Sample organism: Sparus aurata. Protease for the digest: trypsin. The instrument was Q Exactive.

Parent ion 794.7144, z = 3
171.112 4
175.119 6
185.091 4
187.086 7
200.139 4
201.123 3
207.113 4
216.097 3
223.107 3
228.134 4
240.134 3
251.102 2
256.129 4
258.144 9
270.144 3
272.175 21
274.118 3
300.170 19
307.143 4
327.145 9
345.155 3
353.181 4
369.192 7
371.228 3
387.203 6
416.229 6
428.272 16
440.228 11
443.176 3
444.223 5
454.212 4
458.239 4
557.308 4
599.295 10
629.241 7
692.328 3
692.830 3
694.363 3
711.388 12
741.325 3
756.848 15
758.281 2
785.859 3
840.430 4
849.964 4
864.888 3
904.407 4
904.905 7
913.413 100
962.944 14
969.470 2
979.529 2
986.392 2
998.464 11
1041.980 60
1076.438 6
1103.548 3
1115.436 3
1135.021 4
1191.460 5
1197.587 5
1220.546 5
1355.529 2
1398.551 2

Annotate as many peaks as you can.
y1+ 175.119, y2+ 272.175, y3+ 428.272, y6+ 711.388, y7+ 840.430, y8+ 969.470, y10+ 1197.587, y10++ 599.295, y12++ 692.328, y13++ 756.848, y15++ 864.888, y16++ 913.413, y17++ 962.944, y18++ 998.464, y19++ 1041.980, y20++ 1135.021, b2+ 300.170, b3+ 387.203, b4+ 458.239, b5+ 557.308, y6-NH3+ 694.363, y16-H2O++ 904.407, y16-NH3++ 904.905, b3-H2O+ 369.192, b4-H2O+ 440.228, internal AV 171.112, internal SAV-H2O 240.134, internal SAV 258.144, internal WS 274.118, internal WSA-H2O 327.145, internal WSA 345.155, internal PTDE 443.176, internal WSAV 444.223, internal PTDEAD 629.241, y12++ M+1 692.830

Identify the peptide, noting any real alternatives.
1. IWSAVPTDEADEVEEPADRPR 0.99

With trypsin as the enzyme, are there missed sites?
Missed cleavages: none.

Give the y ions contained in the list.
y1, y2, y3, y6, y7, y8, y10, y12, y13, y15, y16, y17, y18, y19 and y20.